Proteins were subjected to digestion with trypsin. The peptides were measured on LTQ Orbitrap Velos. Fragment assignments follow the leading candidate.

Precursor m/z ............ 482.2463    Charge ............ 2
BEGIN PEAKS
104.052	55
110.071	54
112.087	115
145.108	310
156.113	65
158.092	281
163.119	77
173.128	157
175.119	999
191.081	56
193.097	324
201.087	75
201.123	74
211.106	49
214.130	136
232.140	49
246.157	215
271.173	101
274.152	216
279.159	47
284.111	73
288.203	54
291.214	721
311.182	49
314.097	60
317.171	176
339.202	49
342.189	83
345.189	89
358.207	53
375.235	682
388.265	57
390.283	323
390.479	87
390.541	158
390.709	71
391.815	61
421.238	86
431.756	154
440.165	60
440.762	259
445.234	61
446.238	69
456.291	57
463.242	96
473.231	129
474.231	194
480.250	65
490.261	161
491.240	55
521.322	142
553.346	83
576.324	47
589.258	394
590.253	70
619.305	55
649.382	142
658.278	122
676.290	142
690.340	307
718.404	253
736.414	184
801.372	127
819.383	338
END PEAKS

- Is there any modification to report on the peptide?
  Yes, this peptide has an iTRAQ 4-plex tag on the N-terminus.

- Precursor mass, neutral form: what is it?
  (m/z − 1.00728) × 2 = 962.478 Da.

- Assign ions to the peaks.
  175.119 [y1], 288.203 [y2], 375.235 [y3], 490.261 [y4], 619.305 [y5], 690.340 [y6], 274.152 [b1], 345.189 [b2], 474.231 [b3], 589.258 [b4], 676.290 [b5], 158.092 [y1-NH3], 271.173 [y2-NH3], 358.207 [y3-NH3], 473.231 [y4-NH3], 658.278 [b5-H2O], 246.157 [a1], 446.238 [a3], 173.128 [SL-CO internal], 201.087 [AE internal], 201.123 [SL internal], 112.087 [immonium R-NH3], 145.108 [cleaved tag]

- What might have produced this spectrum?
    (+144.10)-EAEDSLR - 99%

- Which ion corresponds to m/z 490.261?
  It is y4 at m/z 490.261: the last 4 residues (DSLR), charge 1+.

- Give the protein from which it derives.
  Asparagine--tRNA ligase, cytoplasmic (NARS1, O43776), residues 84 to 90.

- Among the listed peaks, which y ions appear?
  y1, y2, y3, y4, y5 and y6.